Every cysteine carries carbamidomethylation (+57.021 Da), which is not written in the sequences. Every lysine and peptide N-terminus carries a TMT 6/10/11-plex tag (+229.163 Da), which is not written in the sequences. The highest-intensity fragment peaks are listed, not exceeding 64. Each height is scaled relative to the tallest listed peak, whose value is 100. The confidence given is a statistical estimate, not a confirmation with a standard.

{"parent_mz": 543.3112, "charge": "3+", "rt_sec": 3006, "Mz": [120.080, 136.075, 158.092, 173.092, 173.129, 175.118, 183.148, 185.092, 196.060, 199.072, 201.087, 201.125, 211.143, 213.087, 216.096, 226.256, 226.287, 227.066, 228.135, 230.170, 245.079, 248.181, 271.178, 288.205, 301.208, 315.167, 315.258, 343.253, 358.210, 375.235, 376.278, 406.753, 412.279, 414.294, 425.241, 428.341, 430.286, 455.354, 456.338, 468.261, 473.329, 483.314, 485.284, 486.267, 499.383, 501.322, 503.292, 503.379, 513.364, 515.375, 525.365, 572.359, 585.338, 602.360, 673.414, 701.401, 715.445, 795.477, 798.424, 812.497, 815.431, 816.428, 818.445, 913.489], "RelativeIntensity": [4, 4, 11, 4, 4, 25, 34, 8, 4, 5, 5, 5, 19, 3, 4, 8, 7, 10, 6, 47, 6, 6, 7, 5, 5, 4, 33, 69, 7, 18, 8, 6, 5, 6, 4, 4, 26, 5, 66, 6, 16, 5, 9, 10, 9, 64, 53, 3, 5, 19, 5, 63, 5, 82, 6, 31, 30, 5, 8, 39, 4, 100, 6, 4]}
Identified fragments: 175.118 y1; 288.205 y2; 375.235 y3; 503.292 y4; 602.360 y5; 715.445 y6; 812.497 y7; 406.753 y7 2+; 343.253 b1; 430.286 b2; 501.322 b3; 572.359 b4; 701.401 b5; 816.428 b6; 913.489 b7; 158.092 y1-NH3; 271.178 y2-NH3; 358.210 y3-NH3; 485.284 y4-H2O; 486.267 y4-NH3; 585.338 y5-NH3; 795.477 y7-NH3; 412.279 b2-H2O; 483.314 b3-H2O; 798.424 b6-H2O; 315.258 a1; 473.329 a3; 173.092 internal-AE-CO; 173.129 internal-SL-CO; 183.148 internal-PL-CO; 185.092 internal-DP-CO; 201.087 internal-AE; 201.125 internal-SL; 211.143 internal-PL; 213.087 internal-DP; 216.096 internal-QS; 228.135 internal-VQ; 315.167 internal-VQS; 425.241 internal-DPLV; 230.170 tag ion
ID: LSAAEDPLVQSLR
Confidence: 99%
Modified residues: only the fixed ones | Molecular formula: C68[13C]4H123N18[15N]O23 | Calculated monoisotopic mass: 1626.9144 Da | Share of listed intensity explained: 81% | From protein: Lanosterol synthase (LSS, P48449) | Observed mass: 1626.912 Da

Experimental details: The sample was obtained from Homo sapiens. Conditions of this sample: strain: SaOS-2; material: osteosarcoma cells; tmt mix: MST4 overexpression and empty vector control, three replicates each. The proteins were cleaved with trypsin. The measurements used Orbitrap Fusion as the mass spectrometer and HCD for fragmentation.